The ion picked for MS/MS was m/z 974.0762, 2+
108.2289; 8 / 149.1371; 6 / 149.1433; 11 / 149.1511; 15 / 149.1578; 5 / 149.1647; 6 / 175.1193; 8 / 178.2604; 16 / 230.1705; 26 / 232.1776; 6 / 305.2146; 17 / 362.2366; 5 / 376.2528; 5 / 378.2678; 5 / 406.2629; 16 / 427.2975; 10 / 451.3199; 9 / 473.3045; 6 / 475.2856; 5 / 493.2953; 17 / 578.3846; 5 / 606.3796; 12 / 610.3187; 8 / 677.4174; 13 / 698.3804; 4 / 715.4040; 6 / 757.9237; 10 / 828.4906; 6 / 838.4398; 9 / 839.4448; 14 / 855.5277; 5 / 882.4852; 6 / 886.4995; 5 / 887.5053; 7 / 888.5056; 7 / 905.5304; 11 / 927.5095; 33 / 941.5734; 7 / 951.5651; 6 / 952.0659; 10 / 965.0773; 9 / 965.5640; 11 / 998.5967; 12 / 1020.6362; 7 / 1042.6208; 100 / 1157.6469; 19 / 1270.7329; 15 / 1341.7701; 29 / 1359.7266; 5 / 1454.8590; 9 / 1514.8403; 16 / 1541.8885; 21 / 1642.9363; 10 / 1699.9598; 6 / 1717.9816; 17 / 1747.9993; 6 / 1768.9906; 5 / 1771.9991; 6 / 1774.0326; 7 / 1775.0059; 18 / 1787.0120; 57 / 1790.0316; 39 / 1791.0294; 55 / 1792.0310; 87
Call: no confident match
Measured neutral mass: 1946.138 Da

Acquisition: Organism(s): Mus musculus. Sample conditions: material: heart. Enzyme: trypsin. Mass spectrometer Orbitrap Fusion Lumos, fragmentation HCD.